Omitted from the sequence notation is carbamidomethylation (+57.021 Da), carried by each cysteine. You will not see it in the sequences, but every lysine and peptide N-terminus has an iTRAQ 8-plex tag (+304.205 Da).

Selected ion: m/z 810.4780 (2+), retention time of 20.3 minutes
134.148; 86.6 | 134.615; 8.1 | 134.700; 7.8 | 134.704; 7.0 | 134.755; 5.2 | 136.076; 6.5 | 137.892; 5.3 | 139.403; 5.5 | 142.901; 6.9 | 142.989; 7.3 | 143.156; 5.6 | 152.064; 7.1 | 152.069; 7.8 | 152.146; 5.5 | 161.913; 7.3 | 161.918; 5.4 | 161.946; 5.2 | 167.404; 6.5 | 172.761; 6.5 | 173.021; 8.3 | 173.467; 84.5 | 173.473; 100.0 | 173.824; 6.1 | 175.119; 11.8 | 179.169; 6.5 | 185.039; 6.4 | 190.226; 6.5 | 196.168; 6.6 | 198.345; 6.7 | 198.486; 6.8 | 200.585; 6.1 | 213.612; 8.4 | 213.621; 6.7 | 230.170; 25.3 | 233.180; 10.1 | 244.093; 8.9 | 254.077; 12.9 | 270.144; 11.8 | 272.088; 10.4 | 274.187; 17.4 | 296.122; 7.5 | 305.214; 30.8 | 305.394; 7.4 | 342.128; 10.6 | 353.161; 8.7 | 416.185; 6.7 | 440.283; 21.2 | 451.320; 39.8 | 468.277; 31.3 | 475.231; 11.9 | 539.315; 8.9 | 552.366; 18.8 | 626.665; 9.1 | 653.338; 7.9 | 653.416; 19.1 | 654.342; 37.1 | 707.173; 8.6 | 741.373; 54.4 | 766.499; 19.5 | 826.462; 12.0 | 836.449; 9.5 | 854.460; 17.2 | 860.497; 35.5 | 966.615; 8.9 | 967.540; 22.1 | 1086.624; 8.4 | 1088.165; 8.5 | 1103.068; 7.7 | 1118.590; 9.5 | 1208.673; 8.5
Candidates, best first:
  YADSILTTK: confident, 99%
Modified residues: only the fixed ones
Chemical formula: C59[13C]14H122N16[15N]2O22
Calculated mass: 1618.9391 Da
Matched intensity: 31%
Backbone bonds with an ion: 8 of 8
Protein match: Suppressor of yeast profilin deletion (SYP1, P25623)
Protein positions: 8-16
Taxon: Saccharomyces cerevisiae
Order not shown by the fragments: none
Identified fragments: 741.373 b4; 451.320 y1; 654.342 b3; 468.277 b1; 305.214 intact tag; 967.540 b6; 766.499 y4; 653.416 y3; 552.366 y2; 854.460 b5; 826.462 a5; 836.449 b5-H2O; 966.615 y6; 539.315 b2; 136.076 imm Y

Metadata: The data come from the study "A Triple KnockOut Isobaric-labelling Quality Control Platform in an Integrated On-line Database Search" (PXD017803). Source organism: Saccharomyces cerevisiae. The study presents a quality control platform for isobaric-tag (TMTpro) quantification built on a Triple Knock-Out yeast digest standard, in which knockout channels reveal ratio compression from ion interference. Labelled standard digests are acquired with different acquisition methods to compare interference and instrument performance. Cleaved with trypsin. How were the ions fragmented? By HCD.